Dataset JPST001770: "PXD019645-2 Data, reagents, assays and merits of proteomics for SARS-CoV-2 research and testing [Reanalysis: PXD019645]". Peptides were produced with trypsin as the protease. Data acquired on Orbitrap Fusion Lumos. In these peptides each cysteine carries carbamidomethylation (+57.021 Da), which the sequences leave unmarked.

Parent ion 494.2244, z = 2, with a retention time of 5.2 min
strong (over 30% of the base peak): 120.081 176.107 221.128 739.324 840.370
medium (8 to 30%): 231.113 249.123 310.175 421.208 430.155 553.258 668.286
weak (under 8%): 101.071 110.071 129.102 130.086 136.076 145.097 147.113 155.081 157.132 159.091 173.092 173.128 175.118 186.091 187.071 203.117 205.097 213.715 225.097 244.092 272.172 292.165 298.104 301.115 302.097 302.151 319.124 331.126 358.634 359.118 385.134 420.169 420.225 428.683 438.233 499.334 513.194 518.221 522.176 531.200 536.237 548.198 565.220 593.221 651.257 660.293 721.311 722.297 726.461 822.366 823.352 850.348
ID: FTADDQYK (prob. 0.99)
Modified residues: none | Monoisotopic mass: 986.4345 Da | Intensity explained: 79% | Bonds covered: 7 of 7 | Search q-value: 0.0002 | Measured neutral mass: 986.434 Da | Residues whose order the peaks leave open: none
Peak identities: imm. Q = 101.071; imm. F = 120.081; y1-H2O = 129.102; y1-NH3 = 130.086; imm. Y = 136.076; TA-CO internal = 145.097; y1 = 147.113; TA-H2O internal = 155.081; TA internal = 173.092; AD internal = 187.071; a2 = 221.128; b2-H2O = 231.113; DQ internal = 244.092; b2 = 249.123; a3 = 292.165; ADD internal = 302.097; b3-H2O = 302.151; y2 = 310.175; DDQ internal = 359.118; y3-H2O = 420.225; y3-NH3 = 421.208; ADDQ internal = 430.155; y3 = 438.233; y4-NH3 = 536.237; y4 = 553.258; y5-NH3 = 651.257; y5 = 668.286; y6-H2O = 721.311; y6-NH3 = 722.297; y6 = 739.324; y7-H2O = 822.366; y7-NH3 = 823.352; y7 = 840.370